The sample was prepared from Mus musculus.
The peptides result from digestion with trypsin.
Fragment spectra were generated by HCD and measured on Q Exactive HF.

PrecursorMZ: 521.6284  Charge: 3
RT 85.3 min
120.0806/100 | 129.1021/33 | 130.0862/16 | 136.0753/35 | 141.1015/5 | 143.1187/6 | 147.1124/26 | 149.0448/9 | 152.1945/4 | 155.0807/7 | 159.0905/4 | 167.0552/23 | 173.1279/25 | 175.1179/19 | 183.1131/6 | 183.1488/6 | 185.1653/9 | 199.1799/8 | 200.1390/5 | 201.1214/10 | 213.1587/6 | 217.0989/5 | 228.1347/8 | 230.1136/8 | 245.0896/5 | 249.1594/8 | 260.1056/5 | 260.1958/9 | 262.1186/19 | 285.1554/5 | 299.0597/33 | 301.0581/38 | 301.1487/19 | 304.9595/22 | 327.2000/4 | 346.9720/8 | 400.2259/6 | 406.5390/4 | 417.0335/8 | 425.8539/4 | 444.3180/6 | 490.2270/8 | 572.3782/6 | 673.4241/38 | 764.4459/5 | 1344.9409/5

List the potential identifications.
- FNLDLSTVTQALLK | confident, 99%

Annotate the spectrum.
120.0806 immonium F | 129.1021 y1-H2O | 130.0862 y1-NH3 | 147.1124 y1 | 245.0896 b2-NH3 | 260.1958 y2 | 262.1186 b2 | 301.1487 internal TQA | 444.3180 y4 | 490.2270 b4 | 572.3782 y5 | 673.4241 y6